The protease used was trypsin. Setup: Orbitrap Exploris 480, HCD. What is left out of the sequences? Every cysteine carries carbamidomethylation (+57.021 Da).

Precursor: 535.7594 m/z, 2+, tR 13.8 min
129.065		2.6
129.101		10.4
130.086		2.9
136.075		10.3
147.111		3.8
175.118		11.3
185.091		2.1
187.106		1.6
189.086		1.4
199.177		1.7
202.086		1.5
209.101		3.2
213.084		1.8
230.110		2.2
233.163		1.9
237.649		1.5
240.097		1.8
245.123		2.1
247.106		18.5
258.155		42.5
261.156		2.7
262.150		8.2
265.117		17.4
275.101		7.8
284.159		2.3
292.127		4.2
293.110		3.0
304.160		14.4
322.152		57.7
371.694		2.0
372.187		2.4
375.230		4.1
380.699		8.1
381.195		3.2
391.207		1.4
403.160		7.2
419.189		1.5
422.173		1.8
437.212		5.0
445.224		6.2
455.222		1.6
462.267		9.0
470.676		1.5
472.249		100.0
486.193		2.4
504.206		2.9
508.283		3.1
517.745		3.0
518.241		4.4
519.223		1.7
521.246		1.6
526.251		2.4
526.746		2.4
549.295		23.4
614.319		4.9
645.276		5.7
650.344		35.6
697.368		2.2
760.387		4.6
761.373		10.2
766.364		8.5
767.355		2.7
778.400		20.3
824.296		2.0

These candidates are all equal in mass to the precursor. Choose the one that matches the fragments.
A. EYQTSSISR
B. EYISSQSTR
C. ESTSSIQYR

Which one? A, EYQTSSISR. Matched ions (b and y): 8 for A, 3 for B and 1 for C.

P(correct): 0.99
Interpreted peaks:
- 136.075: Imm-Y
- 175.118: y1
- 245.123: y2-NH3
- 262.150: y2
- 265.117: a2
- 275.101: b2-H2O
- 293.110: b2
- 375.230: y3
- 380.699: y7-H2O 2+
- 381.195: y7-NH3 2+
- 403.160: b3-H2O
- 462.267: y4
- 504.206: b4-H2O
- 526.746: p-H2O 2+
- 549.295: y5
- 650.344: y6
- 760.387: y7-H2O
- 761.373: y7-NH3
- 778.400: y7